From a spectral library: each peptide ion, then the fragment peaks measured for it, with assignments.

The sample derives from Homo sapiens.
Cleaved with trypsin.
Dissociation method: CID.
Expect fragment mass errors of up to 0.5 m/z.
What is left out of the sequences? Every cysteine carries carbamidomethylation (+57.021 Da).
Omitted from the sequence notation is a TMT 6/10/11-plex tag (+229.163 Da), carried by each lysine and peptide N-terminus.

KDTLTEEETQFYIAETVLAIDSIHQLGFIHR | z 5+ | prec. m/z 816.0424
(496.8, 11)
(504.3, 5) y8²⁺
(539.5, 10)
(560.5, 6)
(574.1, 11) b6²⁺ or y15³⁺
(594.6, 53)
(604.6, 14) y10²⁺
(628.3, 11)
(629.3, 17) y5
(630.4, 7) y5 isotope
(638.6, 12) b7²⁺
(649.0, 50)
(662.1, 21) y11²⁺
(686.6, 58)
(703.3, 36) b8²⁺
(710.3, 43)
(712.6, 8)
(718.9, 47)
(741.7, 5)
(744.5, 31)
(751.1, 5)
(754.1, 100)
(761.7, 5)
(766.3, 9) y20³⁺
(781.0, 24)
(787.1, 27)
(789.4, 8)
(791.0, 12)
(792.3, 8)
(794.6, 5)
(795.8, 8)
(798.9, 10)
(800.2, 10)
(801.4, 9)
(802.3, 6)
(803.8, 15)
(804.8, 12)
(807.2, 5)
(808.1, 10)
(851.9, 6)
(858.0, 14) y22³⁺
(860.3, 31) y15²⁺
(861.2, 11)
(881.6, 9)
(891.5, 92)
(910.7, 54) y16²⁺
(966.8, 7)
(973.0, 91) b12²⁺
(975.2, 41) y17²⁺
(976.3, 20)
(1001.8, 7) y18-H2O²⁺
(1002.6, 8)
(1007.6, 9) y8
(1008.6, 7) y8 isotope
(1011.2, 91)
(1029.0, 21) b13²⁺
(1030.0, 27)
(1067.2, 20) y19²⁺
(1068.1, 20)
(1148.9, 12) y20²⁺
(1149.6, 9)
(1150.3, 9)
(1171.2, 18)
(1222.8, 18)
Match probability: 99%